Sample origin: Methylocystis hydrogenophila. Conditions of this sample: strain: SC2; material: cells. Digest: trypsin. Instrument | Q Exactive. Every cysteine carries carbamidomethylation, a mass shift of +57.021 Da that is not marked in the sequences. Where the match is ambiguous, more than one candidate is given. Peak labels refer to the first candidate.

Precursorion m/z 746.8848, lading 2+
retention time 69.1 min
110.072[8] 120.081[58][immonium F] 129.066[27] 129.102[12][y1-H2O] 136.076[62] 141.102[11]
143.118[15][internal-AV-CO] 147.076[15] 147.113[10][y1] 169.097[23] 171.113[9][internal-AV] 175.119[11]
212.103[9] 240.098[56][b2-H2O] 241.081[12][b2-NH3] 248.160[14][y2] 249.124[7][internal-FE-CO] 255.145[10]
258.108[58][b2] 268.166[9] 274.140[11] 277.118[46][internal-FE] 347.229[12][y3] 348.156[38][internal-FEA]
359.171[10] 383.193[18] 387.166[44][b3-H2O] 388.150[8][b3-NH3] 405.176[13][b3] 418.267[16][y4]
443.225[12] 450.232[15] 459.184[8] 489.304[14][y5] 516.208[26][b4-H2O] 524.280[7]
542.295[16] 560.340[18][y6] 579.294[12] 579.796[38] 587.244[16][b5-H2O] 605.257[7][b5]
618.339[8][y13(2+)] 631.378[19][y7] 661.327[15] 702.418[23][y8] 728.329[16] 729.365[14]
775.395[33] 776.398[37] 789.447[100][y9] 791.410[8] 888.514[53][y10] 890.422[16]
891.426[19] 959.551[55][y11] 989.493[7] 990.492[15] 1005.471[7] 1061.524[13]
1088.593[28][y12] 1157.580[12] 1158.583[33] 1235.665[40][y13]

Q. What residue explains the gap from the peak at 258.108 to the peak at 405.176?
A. The residue matching the gap of 147.068 is phenylalanine (F), residue mass 147.068.

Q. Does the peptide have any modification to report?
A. Nope.

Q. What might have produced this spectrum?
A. EQFEAVSAAAAAVTK [very strong, 99%]